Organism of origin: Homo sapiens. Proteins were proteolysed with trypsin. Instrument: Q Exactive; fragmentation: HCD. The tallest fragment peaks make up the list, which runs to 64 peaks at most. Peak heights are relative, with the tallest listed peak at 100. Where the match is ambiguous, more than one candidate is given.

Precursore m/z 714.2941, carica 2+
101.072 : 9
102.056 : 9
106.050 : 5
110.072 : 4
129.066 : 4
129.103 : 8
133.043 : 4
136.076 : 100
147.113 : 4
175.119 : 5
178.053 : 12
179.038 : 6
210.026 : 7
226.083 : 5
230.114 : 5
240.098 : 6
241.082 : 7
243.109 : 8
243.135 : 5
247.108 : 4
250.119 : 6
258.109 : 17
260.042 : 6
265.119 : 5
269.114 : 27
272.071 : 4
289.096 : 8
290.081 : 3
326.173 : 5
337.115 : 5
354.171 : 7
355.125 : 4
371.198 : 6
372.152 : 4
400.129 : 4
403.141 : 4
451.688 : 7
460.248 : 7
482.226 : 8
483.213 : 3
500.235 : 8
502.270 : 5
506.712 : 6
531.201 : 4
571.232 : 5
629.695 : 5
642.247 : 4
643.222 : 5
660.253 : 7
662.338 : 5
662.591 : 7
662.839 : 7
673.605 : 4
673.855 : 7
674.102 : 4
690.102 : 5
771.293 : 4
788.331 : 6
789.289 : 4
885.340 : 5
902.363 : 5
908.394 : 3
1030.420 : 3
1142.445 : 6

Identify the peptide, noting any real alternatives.
QEIEC(cam)QNQEYS (confident)

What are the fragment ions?
101.072 (a1) | 102.056 (E immonium) | 106.050 (y1) | 133.043 (C(cam) immonium) | 136.076 (Y immonium) | 230.114 (a2) | 240.098 (b2-H2O) | 241.082 (b2-NH3) | 243.109 (QN internal) | 243.135 (EI internal) | 258.109 (b2) | 269.114 (y2) | 272.071 (EC(cam)-H2O internal) | 289.096 (C(cam)Q internal) | 290.081 (EC(cam) internal) | 354.171 (b3-NH3) | 371.198 (b3) | 372.152 (NQE internal) | 403.141 (C(cam)QN internal) | 482.226 (b4-H2O) | 483.213 (b4-NH3) | 500.235 (b4) | 531.201 (C(cam)QNQ internal) | 642.247 (b5-H2O) | 660.253 (b5) | 771.293 (b6-NH3) | 788.331 (b6) | 885.340 (b7-NH3) | 902.363 (b7) | 1030.420 (b8) | 1142.445 (b9-NH3)